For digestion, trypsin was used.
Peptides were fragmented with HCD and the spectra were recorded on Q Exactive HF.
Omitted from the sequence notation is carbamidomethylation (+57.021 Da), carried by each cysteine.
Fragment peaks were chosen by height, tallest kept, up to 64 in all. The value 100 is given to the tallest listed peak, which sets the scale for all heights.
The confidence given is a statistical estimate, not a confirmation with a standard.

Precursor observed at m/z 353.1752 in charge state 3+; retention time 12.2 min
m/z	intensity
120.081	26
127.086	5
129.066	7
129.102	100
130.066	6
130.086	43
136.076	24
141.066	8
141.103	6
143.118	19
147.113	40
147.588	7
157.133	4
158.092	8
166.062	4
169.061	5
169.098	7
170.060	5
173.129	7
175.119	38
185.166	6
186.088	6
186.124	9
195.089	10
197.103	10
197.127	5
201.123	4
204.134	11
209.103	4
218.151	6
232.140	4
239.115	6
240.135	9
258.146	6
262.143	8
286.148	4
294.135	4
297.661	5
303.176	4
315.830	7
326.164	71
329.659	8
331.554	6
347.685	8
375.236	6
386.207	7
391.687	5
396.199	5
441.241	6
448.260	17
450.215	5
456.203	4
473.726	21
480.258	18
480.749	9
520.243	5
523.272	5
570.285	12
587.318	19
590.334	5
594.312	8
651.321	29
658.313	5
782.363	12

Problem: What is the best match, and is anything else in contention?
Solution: HRLEDMEK
Chance of being right: 90%
Other candidates: none in contention

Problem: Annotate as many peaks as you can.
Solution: y1-H2O at 129.102, y2-NH3^2 at 130.066, y1-NH3 at 130.086, y1 at 147.113, b2^2 at 147.588, y2-H2O at 258.146, b5^2 at 326.164, b6^2 at 391.687, b7^2 at 456.203, b5 at 651.321, b6 at 782.363

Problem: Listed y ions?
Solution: y1.